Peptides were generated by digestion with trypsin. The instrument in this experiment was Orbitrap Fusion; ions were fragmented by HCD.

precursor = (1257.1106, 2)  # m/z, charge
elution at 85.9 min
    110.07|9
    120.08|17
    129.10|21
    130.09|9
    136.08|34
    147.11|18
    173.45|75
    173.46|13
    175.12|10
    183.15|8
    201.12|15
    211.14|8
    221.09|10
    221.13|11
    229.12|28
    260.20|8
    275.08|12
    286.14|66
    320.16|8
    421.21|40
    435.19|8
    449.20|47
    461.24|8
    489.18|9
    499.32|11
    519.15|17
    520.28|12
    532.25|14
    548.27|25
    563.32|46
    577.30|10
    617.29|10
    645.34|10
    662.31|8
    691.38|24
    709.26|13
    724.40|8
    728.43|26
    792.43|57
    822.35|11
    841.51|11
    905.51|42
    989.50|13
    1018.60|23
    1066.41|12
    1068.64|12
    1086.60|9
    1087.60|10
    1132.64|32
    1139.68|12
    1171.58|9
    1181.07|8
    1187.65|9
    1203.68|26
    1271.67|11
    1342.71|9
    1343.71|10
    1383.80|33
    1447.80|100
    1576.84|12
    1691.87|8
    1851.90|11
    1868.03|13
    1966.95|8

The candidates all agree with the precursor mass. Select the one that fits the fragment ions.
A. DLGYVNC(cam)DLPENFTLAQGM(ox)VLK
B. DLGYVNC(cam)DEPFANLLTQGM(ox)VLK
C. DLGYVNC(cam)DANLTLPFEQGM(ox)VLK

Chosen: B (DLGYVNC(cam)DEPFANLLTQGM(ox)VLK).

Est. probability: 99%
Matched peaks:
1447.80: y13
286.14: b3
792.43: y7
449.20: b4
563.32: y5
905.51: y8
421.21: a4
136.08: immonium Y
1383.80: y13-CH4SO
1132.64: y10
229.12: b2
1203.68: y11
728.43: y7-CH4SO
548.27: b5
691.38: y6
1018.60: y9
129.10: y1-H2O
147.11: y1
519.15: int NC(cam)DE
120.08: immonium F
201.12: a2
1068.64: y10-CH4SO
275.08: int NC(cam)
1139.68: y11-CH4SO
1066.41: b9
1576.84: y14
520.28: a5
822.35: b7
499.32: y5-CH4SO
841.51: y8-CH4SO
1851.90: y16
221.09: int GY
130.09: y1-NH3
489.18: int VNC(cam)D
724.40: y13^2
260.20: y2
1691.87: y15
320.16: int GYV
662.31: b6